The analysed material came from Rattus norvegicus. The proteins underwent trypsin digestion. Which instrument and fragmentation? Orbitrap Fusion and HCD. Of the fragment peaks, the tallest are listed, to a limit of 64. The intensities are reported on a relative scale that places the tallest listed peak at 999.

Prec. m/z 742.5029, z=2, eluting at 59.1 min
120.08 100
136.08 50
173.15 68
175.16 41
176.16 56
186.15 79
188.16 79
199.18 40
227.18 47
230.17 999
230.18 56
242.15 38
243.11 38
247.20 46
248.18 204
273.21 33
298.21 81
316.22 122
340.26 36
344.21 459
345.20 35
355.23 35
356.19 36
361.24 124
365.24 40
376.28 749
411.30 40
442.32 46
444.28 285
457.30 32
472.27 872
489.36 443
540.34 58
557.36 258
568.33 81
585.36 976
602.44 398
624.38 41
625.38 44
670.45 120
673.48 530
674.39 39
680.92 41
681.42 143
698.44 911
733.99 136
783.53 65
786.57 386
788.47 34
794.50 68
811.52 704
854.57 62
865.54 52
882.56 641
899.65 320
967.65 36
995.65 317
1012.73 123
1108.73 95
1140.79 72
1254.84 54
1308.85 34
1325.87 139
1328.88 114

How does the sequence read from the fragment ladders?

The precursor ion at m/z 742.5029 carries charge 2+, so its neutral mass is 1482.991 Da.

Start at 19.018 (water plus a proton) and follow the y series from the C-terminus:
y1 376.28: +357.26 = K(+229.16)
y2 489.36: +113.08 = L/I
y3 602.44: +113.08 = L/I
y4 673.48: +71.04 = A
y5 786.57: +113.09 = L/I
y6 899.65: +113.08 = L/I
y7 1012.73: +113.08 = L/I
y8 1140.79: +128.06 = Q
What remains between the final y ion and the whole peptide (MH+)? 343.21 = N with the terminal +229.16

From a start of one proton (1.007), the b ions read from the N-terminal end:
b1 344.21: +343.20 = N with the terminal +229.16
b2 472.27: +128.06 = Q
b3 585.36: +113.09 = L/I
b4 698.44: +113.08 = L/I
b5 811.52: +113.08 = L/I
b6 882.56: +71.04 = A
b7 995.65: +113.09 = L/I
b8 1108.73: +113.08 = L/I
Whole peptide (MH+, less water) minus the last b ion: 357.26 = K(+229.16)

Result: (+229.16)-NQLLLALLK(+229.16), 1482.990 Da (calculated). The ladders do not distinguish L from I.

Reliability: very high
Assignments: 230.17 -> tag ion, 585.36 -> b3, 698.44 -> b4, 472.27 -> b2, 376.28 -> y1, 811.52 -> b5, 882.56 -> b6, 673.48 -> y4, 344.21 -> b1, 489.36 -> y2, 602.44 -> y3, 786.57 -> y5, 899.65 -> y6, 995.65 -> b7, 444.28 -> a2, 557.36 -> a3, 681.42 -> b4-NH3, 733.99 -> parent-NH3 2+, 1012.73 -> y7, 316.22 -> a1, 670.45 -> a4, 1108.73 -> b8, 298.21 -> internal LLA, 568.33 -> b3-NH3, 1140.79 -> y8, 794.50 -> b5-NH3, 783.53 -> a5, 854.57 -> a6, 865.54 -> b6-NH3, 227.18 -> internal LL, 411.30 -> internal LLLA, 199.18 -> internal LL-CO, 242.15 -> internal QL, 967.65 -> a7, 340.26 -> internal LLL, 355.23 -> internal QLL